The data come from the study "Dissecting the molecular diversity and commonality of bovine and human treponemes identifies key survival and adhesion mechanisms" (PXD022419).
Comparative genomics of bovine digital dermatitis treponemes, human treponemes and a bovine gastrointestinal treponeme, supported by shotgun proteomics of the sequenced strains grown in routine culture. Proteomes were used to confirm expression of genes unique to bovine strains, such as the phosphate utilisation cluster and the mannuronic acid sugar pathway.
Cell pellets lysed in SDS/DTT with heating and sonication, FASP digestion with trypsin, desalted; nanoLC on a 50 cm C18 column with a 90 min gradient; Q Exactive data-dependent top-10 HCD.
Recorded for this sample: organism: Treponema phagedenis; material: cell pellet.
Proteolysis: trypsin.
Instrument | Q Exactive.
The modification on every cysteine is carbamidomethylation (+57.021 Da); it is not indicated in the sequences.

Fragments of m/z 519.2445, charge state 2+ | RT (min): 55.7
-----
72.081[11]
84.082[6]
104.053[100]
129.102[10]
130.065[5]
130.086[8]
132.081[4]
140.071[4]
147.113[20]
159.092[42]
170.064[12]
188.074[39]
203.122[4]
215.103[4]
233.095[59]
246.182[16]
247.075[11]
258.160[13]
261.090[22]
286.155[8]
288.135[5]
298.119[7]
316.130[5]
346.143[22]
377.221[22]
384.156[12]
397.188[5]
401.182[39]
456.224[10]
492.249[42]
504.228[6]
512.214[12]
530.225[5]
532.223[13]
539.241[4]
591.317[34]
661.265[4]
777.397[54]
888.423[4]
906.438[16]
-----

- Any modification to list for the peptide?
  Modifications to report: none.

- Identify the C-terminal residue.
  The residue is lysine (K).

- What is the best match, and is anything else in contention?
  1) MEWVDMVK: 0.99

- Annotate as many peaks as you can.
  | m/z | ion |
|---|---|
| 104.05 | M immonium |
| 233.10 | a2 |
| 777.40 | y6 |
| 492.25 | y4 |
| 159.09 | W immonium |
| 401.18 | WVD internal |
| 591.32 | y5 |
| 261.09 | b2 |
| 346.14 | VDM internal |
| 377.22 | y3 |
| 147.11 | y1 |
| 906.44 | y7 |
| 246.18 | y2 |
| 532.22 | WVDM internal |
| 258.16 | WV-CO internal |
| 72.08 | V immonium |
| 247.08 | DM internal |
| 129.10 | y1-H2O |
| 130.09 | y1-NH3 |
| 286.16 | WV internal |
| 298.12 | EW-H2O internal |
| 84.08 | K-NH3 immonium |
| 316.13 | EW internal |
| 530.23 | EWVD internal |
| 288.14 | EW-CO internal |
| 215.10 | VD internal |
| 661.27 | b5 |
| 888.42 | y7-H2O |

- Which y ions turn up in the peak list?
  y1, y2, y3, y4, y5, y6 and y7.

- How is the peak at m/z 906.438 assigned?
  m/z 906.438 is identified as y7, representing the last 7 residues (EWVDMVK), charge 1+.

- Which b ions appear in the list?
  b2 and b5.

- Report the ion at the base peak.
  The identity of the m/z 104.053 peak is M immonium: the immonium ion of methionine.